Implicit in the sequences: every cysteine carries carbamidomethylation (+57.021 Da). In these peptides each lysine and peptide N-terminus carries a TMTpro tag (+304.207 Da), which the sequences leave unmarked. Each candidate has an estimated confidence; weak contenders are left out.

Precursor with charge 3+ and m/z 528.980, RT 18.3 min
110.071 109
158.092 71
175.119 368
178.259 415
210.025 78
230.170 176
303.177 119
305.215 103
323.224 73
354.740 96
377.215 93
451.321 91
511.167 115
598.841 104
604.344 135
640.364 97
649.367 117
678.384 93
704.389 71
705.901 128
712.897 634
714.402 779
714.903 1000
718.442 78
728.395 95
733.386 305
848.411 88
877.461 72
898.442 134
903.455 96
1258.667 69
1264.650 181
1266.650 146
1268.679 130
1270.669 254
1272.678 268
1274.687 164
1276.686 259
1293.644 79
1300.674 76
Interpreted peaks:
158.092 y1-NH3
175.119 y1
305.215 cleaved tag
598.841 b6++
604.344 y6
640.364 b7-H2O++
649.367 b7++
733.386 y7
848.411 y8
Suggested sequence: KDEGTGTLR
Match probability: 99%
Modified residues: only the fixed ones
Calculated monoisotopic mass: 1583.9128 Da
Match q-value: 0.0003
Source protein: Talin-1 (Tln1, P26039)
Residues: 138-146
Observed mass: 1583.918 Da

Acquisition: Organism(s): Mus musculus. The sample: material: heart. Protease: trypsin. The fragmentation method was HCD, and the measurements were made on Orbitrap Fusion Lumos.